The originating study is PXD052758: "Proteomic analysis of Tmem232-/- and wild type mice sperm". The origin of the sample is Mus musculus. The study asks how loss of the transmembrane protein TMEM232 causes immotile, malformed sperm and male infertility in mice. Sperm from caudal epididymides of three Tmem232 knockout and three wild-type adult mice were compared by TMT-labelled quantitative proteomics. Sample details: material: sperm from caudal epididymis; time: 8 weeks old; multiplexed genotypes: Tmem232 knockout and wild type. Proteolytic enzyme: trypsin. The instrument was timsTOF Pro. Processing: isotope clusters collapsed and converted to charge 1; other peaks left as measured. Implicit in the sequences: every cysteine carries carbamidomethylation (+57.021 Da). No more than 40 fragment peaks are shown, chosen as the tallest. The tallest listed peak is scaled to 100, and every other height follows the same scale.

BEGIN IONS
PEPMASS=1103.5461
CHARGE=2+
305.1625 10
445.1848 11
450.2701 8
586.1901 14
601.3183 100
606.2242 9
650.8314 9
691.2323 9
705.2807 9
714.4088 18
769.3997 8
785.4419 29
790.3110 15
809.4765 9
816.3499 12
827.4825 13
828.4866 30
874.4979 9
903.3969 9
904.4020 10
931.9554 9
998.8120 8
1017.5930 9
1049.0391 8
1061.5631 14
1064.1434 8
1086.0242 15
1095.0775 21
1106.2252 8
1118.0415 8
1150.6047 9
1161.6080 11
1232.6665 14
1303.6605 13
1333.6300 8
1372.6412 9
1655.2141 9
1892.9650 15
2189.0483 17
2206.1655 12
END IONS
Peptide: SVEECGQLAATGFAALPDELK, 0.90
Modifications: only the fixed ones
Theoretical neutral mass: 2205.0623 Da
Precursor mass error: +6.9 ppm
Explained intensity: 38%
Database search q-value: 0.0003
Protein match: Perilipin-4 (Plin4, O88492)
Protein positions: 1170-1190
Protein's organism: Mus musculus
Precursor neutral mass: 2205.078 Da
Order not shown by the fragments: S1-E4, C5-Q7, T11-A14, P17-K21
Annotated peaks:
| m/z | ion |
|---|---|
| 445.1848 | b4 |
| 601.3183 | y5 |
| 714.4088 | y6 |
| 785.4419 | y7 |
| 790.3110 | b7 |
| 903.3969 | b8 |
| 904.4020 | b8 isotope |
| 1161.6080 | y11 |
| 1232.6665 | y12 |